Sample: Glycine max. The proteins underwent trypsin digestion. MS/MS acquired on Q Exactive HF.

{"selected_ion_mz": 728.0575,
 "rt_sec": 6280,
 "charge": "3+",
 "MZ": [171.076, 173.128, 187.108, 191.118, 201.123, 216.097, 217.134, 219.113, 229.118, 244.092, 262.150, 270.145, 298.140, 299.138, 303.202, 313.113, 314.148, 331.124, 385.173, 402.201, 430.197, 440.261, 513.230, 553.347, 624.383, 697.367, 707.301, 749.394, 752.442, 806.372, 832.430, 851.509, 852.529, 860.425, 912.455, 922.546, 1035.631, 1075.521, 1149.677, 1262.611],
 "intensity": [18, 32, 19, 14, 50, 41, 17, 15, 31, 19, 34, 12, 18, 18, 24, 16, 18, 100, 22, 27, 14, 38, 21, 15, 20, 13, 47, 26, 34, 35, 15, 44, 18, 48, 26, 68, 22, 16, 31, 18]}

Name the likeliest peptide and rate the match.
SGADVTVASSSANLAVQALHGVK
Estimated confidence: 90%

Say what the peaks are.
{"y_3": 303.202, "y_4": 440.261, "y_5": 553.347, "y_6": 624.383, "y_7": 752.442, "y_8": 851.509, "y_9": 922.546, "y_10": 1035.631, "y_11": 1149.677, "b_3": 216.097, "b_4": 331.124, "b_5": 430.197, "b_4-H2O": 313.113, "b_6-H2O": 513.230, "a_5": 402.201, "int(VT-CO)": 173.128, "int(VT)": 201.123, "int(GAD)": 244.092}

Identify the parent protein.
DJ-1/PfpI domain-containing protein (LOC100807226, I1M322), residues 73 to 95.